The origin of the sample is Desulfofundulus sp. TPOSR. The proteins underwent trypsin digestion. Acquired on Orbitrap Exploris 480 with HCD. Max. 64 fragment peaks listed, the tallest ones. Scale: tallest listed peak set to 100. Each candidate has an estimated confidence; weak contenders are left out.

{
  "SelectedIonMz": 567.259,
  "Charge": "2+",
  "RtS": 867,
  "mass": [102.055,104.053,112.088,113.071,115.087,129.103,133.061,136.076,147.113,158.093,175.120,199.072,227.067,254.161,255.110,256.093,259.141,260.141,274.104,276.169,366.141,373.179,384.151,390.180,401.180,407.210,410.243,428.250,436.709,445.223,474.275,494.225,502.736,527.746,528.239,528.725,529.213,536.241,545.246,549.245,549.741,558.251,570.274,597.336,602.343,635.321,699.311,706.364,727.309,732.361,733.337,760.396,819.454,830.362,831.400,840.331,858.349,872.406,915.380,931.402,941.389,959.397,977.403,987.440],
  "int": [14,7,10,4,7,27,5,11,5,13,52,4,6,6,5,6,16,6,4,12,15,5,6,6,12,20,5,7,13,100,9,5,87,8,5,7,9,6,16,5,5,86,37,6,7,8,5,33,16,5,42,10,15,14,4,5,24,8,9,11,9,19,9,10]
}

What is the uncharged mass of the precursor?
Neutral mass = 2 × (m/z − 1.00728) = 1132.503 Da.

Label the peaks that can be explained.
a1 102.055, immonium M 104.053, immonium R-NH3 112.088, immonium Y 136.076, y1-NH3 158.093, y1 175.120, b2-H2O 227.067, y2-NH3 259.141, y2 276.169, b3-NH3 384.151, y3-NH3 390.180, b3 401.180, y3 407.210, y6-NH3++ 436.709, y6++ 445.223, y7-NH3++ 494.225, y7++ 502.736, precursor-H2O++ 558.251, y4 570.274, a5 699.311, b5 727.309, y5 733.337, b6-H2O 840.331, b6 858.349, y6-NH3 872.406, a7 931.402, b7-H2O 941.389, b7 959.397, y7-NH3 987.440

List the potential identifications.
1. EDRYYMTR	very high, 99%